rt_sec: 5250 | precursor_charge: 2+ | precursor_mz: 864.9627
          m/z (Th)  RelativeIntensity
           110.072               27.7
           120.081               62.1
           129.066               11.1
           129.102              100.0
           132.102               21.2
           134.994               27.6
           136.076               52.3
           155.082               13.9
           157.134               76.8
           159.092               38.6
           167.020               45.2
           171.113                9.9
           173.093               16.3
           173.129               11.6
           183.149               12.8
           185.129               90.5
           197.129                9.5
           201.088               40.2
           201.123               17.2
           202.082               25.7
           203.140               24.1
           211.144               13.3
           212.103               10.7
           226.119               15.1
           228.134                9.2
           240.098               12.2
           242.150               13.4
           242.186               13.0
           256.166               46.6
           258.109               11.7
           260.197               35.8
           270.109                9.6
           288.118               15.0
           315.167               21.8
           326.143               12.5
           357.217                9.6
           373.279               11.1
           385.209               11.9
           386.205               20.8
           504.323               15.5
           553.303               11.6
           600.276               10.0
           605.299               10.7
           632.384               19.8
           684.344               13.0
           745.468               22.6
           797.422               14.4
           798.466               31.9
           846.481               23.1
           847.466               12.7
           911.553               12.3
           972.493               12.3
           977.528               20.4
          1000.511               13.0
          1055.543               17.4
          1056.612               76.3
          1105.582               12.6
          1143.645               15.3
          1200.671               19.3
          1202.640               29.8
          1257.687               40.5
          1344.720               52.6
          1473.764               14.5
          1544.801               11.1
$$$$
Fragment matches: y1 at 132.10, y2 at 260.20, y3 at 373.28, y4 at 504.32, y5 at 632.38, y6 at 745.47, y9 at 1056.61, y10 at 1143.65, y11 at 1200.67, y12 at 1257.69, y13 at 1344.72, y14 at 1473.76, y15 at 1544.80, b2 at 185.13, b3 at 256.17, b4 at 385.21, y2-H2O at 242.19, a2 at 157.13, a4 at 357.22, internal SGG at 202.08, internal AES-H2O at 270.11, internal AES at 288.12, internal PDVLQM at 684.34
Sequence: ALAESGGSPDVLQMLKI (0.99)
Share of listed intensity explained: 43%; Bond coverage: 13 of 16; Source protein: Tumor necrosis factor receptor type 1-associated DEATH domain protein (TRADD, Q15628); Protein positions: 48-64; Organism: Homo sapiens; Residues whose order the peaks leave open: A1-L2, P9-V11

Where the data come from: The study's record names Escherichia coli and Homo sapiens. Sample details: strain: A549; material: cells. Digestion: none; peptides measured without protease treatment. Setup: Orbitrap Exploris 480, HCD.